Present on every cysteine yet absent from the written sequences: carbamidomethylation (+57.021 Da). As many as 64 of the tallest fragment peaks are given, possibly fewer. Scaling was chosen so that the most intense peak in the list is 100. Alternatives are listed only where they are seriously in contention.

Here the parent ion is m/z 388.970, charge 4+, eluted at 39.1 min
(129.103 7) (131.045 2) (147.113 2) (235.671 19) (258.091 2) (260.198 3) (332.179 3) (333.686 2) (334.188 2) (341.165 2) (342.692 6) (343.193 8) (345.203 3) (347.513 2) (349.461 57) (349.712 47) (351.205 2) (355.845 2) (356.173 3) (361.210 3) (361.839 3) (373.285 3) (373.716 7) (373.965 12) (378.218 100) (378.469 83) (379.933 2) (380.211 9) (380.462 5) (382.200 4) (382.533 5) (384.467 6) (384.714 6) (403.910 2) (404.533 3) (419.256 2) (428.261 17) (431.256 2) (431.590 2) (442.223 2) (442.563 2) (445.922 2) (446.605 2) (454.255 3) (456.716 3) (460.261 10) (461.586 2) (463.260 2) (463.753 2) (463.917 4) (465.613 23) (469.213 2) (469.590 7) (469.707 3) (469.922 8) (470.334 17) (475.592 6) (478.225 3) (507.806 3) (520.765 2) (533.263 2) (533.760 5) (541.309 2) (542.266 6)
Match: DGK(+43.01)KPEPCKPILK
Reliability: 35%
Next best: (+43.01)-DGKKPEPCKPILK - 25%; DGKK(+43.01)PEPCKPILK - 20%
Neutral mass: 1551.851 Da
Matched peaks, assuming the first: y1 +K at 147.113, y2 +L at 260.198, y3 +I at 373.285, y4 +P at 470.334, y4^2 at 235.671, y7^2 +PCK at 428.261, y9^2 +PE at 541.309, y9^3 at 361.210, y10^3 +K at 403.910, b8^2 at 478.225, b9^2 +K at 542.266, b12^3 +PIL at 469.590, y1-18 at 129.103, b6-17^2 at 341.165, b8-18^2 at 469.213, b8-17^2 at 469.707, b9-18^2 at 533.263, b9-17^2 at 533.760, parent-18^4 at 384.467, parent-17^4 at 384.714, b12^3 13C at 469.922

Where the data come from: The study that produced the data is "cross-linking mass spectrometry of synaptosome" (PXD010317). organism=Mus musculus. Conditions of this sample: run type: fraction series; strain: C57BL/6; material: cerebellum; extract: synaptosome fraction; treatment: DSSO cross-linking; fraction: SCX fraction 19. The protease used was trypsin. The instrument in this experiment was LTQ Orbitrap Elite; ions were fragmented by CID.